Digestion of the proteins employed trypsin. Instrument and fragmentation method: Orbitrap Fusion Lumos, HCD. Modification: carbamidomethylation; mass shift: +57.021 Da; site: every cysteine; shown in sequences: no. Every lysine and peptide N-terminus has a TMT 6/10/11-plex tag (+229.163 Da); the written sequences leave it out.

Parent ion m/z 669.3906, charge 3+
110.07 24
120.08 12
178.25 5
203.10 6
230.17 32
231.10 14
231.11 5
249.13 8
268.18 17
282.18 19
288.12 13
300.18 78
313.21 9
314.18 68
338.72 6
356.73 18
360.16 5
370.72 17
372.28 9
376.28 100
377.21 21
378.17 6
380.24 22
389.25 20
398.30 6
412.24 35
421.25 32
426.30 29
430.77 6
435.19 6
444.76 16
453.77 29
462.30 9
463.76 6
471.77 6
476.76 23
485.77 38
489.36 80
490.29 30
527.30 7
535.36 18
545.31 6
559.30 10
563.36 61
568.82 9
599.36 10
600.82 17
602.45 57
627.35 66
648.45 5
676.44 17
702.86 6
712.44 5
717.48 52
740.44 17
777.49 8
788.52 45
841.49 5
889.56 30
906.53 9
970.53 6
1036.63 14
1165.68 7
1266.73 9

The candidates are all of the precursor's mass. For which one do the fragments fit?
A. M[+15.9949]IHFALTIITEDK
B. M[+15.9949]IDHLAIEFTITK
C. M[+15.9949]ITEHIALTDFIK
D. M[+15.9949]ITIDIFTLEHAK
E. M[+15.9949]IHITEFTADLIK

The peptide is M[+15.9949]IHITEFTADLIK (E). Ion types: b and y; matched: 5 for A, 4 for B, 7 for C, 3 for D and 21 for E.

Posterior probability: 0.99
Peak annotations:
376.28  y1
489.36  y2
602.45  y3
717.48  y4
788.52  y5
889.56  y6
1036.63  y7
1165.68  y8
1266.73  y9
377.21  b1
490.29  b2
627.35  b3
314.18  b3++
740.44  b4
370.72  b4++
841.49  b5
421.25  b5++
970.53  b6
485.77  b6++
559.30  b7++
702.86  b10++
426.30  b2-CH4SO
563.36  b3-CH4SO
676.44  b4-CH4SO
777.49  b5-CH4SO
412.24  b5-H2O++
906.53  b6-CH4SO
476.76  b6-H2O++
600.82  b8-H2O++
462.30  a2
599.36  a3
712.44  a4
203.10  int. TE-CO
231.10  int. TE
231.11  int. FT-H2O
249.13  int. FT
288.12  int. TAD
360.16  int. TEF-H2O
378.17  int. TEF
435.19  int. FTAD
110.07  Imm-H
120.08  Imm-F
230.17  whole tag